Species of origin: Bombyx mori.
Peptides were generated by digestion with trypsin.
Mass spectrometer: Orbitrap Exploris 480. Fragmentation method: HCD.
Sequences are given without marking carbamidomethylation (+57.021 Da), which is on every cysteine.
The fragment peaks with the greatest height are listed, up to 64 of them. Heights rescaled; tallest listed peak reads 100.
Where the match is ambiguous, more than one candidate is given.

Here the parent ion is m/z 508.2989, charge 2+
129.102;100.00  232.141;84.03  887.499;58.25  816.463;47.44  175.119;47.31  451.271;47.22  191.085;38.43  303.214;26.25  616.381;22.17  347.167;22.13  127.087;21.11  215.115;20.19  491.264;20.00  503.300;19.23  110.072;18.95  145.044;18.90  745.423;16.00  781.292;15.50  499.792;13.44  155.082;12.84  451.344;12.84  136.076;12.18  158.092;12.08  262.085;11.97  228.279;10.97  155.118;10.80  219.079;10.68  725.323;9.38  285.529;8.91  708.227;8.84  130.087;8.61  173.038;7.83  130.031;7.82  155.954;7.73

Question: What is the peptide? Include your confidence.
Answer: KAAEIAEKR
Certainty: 99%
Lower-ranked matches: none found

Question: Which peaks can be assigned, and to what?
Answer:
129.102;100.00[none]  232.141;84.03[none]  887.499;58.25[y8]  816.463;47.44[y7]  175.119;47.31[y1]  451.271;47.22[none]  191.085;38.43[none]  303.214;26.25[y2]  616.381;22.17[y5]  347.167;22.13[none]  127.087;21.11[none]  215.115;20.19[none]  491.264;20.00[none]  503.300;19.23[y4]  110.072;18.95[none]  145.044;18.90[none]  745.423;16.00[y6]  781.292;15.50[none]  499.792;13.44[prec-NH3^2]  155.082;12.84[none]  451.344;12.84[none]  136.076;12.18[none]  158.092;12.08[y1-NH3]  262.085;11.97[none]  228.279;10.97[none]  155.118;10.80[none]  219.079;10.68[none]  725.323;9.38[none]  285.529;8.91[none]  708.227;8.84[none]  130.087;8.61[none]  173.038;7.83[none]  130.031;7.82[none]  155.954;7.73[none]

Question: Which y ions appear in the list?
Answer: y1, y2, y4, y5, y6, y7 and y8.

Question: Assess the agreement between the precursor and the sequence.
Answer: The error is +1.0 ppm, given a calculated m/z of 508.2984.

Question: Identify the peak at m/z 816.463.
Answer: The signal at m/z 816.463 is annotated y7: the last 7 residues (AEIAEKR), charge 1+.